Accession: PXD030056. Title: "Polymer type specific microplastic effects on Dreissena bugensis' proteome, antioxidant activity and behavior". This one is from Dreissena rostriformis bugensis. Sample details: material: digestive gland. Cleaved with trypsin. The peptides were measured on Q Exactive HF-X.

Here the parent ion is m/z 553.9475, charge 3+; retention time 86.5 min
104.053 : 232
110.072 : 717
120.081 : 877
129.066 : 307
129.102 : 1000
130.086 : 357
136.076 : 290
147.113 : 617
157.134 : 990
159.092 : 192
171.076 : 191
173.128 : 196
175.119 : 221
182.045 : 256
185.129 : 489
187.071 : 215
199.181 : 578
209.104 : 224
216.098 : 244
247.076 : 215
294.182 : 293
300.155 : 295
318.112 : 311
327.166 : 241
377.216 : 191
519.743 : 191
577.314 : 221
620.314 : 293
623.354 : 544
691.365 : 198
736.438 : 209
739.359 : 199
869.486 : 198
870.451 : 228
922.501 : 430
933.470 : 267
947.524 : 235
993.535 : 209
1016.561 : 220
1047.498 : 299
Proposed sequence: TNGVAHFLEHM(+15.99)IFK [probable]
Molecular formula: C76H114N20O20S; Precursor mass error: -1.9 ppm; Explained intensity: 36%; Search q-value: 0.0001; Order not shown by the fragments: T1-N2, G3-E9, H10-I12
Peak annotations:
Imm-M	104.053
Imm-H	110.072
Imm-F	120.081
y1-H2O	129.102
y1-NH3	130.086
y1	147.113
b2	216.098
y2	294.182
y5	691.365
y7-CH4SO	869.486
y8-CH4SO	1016.561